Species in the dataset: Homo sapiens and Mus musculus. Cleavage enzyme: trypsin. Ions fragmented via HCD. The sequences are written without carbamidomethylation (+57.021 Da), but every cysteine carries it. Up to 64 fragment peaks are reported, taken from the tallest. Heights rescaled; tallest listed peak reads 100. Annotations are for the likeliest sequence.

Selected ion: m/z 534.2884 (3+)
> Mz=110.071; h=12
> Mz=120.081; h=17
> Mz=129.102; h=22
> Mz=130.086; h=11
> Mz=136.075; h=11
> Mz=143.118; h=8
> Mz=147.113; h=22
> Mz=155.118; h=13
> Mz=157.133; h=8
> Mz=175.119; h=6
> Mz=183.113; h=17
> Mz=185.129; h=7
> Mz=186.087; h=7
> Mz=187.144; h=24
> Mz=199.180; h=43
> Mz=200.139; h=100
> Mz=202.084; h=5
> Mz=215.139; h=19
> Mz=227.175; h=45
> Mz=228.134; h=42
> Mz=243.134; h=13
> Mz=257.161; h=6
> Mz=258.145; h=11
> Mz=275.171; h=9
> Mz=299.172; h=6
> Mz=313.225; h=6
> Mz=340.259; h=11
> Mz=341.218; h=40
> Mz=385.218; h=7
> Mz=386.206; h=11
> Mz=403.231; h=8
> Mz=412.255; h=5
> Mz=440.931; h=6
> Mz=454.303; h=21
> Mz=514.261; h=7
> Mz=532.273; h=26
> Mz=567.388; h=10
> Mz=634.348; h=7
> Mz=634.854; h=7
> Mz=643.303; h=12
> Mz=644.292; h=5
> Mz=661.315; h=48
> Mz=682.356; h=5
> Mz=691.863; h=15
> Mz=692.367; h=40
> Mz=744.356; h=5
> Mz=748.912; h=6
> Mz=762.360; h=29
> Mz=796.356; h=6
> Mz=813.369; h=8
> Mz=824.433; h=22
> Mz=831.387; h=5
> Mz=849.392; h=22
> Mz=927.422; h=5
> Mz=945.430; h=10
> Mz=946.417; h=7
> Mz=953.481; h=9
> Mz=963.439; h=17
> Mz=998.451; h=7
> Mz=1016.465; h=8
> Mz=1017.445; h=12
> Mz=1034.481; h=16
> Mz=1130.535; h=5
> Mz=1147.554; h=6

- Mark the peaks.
  147.113 = y_1; 275.171 = y_2; 403.231 = y_3; 532.273 = y_4; 661.315 = y_5; 762.360 = y_6; 849.392 = y_7; 963.439 = y_8; 1034.481 = y_9; 1147.554 = y_10; 228.134 = b_2; 341.218 = b_3; 454.303 = b_4; 567.388 = b_5; 129.102 = y_1-H2O; 130.086 = y_1-NH3; 257.161 = y_2-H2O; 258.145 = y_2-NH3; 385.218 = y_3-H2O; 386.206 = y_3-NH3; 514.261 = y_4-H2O; 643.303 = y_5-H2O; 644.292 = y_5-NH3; 744.356 = y_6-H2O; 831.387 = y_7-H2O; 945.430 = y_8-H2O; 946.417 = y_8-NH3; 1016.465 = y_9-H2O; 1017.445 = y_9-NH3; 1130.535 = y_10-NH3; 200.139 = a_2; 313.225 = a_3; 157.133 = internal LA-CO; 185.129 = internal LA; 186.087 = internal AN; 199.180 = internal LL-CO; 202.084 = internal NS; 227.175 = internal LL; 299.172 = internal LAN; 340.259 = internal LLL; 412.255 = internal LLAN

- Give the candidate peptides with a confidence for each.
  1. NLLLLANSTEEQQK: very high

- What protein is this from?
  Rho-associated protein kinase 2 (ROCK2, O75116, Homo sapiens), residues 1326 to 1339 (other genes whose proteins hold it: 1).

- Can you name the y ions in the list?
  y1, y2, y3, y4, y5, y6, y7, y8, y9 and y10.

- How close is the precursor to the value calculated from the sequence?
  Theoretical m/z 534.2895; mass error -2.1 ppm.